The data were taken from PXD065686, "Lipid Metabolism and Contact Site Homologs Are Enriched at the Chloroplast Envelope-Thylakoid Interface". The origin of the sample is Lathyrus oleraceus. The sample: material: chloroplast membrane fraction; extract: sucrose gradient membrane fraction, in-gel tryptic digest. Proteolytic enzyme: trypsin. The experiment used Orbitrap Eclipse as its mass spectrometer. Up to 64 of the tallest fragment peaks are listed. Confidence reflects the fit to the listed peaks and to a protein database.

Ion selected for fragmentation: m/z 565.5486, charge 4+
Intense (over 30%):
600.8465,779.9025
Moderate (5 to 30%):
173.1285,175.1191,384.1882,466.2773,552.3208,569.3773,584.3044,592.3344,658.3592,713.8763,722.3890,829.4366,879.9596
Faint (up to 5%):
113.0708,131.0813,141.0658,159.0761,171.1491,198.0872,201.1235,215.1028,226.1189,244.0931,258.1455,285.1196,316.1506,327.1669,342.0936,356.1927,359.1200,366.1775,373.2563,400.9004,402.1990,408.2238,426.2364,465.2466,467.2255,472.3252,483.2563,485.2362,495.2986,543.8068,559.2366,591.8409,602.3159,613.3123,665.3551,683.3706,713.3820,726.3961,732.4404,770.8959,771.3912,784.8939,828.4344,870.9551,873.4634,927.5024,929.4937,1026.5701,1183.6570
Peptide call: GTGSVVTVDQDPNTRYPVVVR, probability 0.99
Monoisotopic mass: 2258.1655 Da; Share of listed intensity explained: 86%; Backbone bonds with an ion: 15 of 20; Organism: Pisum sativum
Annotation:
* 131.0813 = a2
* 141.0658 = b2-H2O
* 159.0761 = b2
* 173.1285 = internal-VT-CO
* 175.1191 = y1
* 198.0872 = b3-H2O
* 201.1235 = internal-VT
* 215.1028 = internal-VD
* 244.0931 = internal-DQ
* 285.1196 = b4-H2O
* 316.1506 = internal-TVD
* 359.1200 = internal-DQD
* 373.2563 = y3
* 384.1882 = b5-H2O
* 400.9004 = y10+++
* 402.1990 = b5
* 472.3252 = y4
* 483.2563 = b6-H2O
* 495.2986 = y8++
* 543.8068 = y9-NH3++
* 552.3208 = y9++
* 569.3773 = y5
* 584.3044 = b7-H2O
* 591.8409 = y10-H2O++
* 592.3344 = y10-NH3++
* 600.8465 = y10++
* 602.3159 = b7
* 658.3592 = y11++
* 683.3706 = b8-H2O
* 713.3820 = y12-H2O++
* 713.8763 = y12-NH3++
* 722.3890 = y12++
* 732.4404 = y6
* 770.8959 = y13-H2O++
* 771.3912 = y13-NH3++
* 779.9025 = y13++
* 829.4366 = y14++
* 870.9551 = y15-H2O++
* 879.9596 = y15++
* 929.4937 = y16++
* 1183.6570 = y10-NH3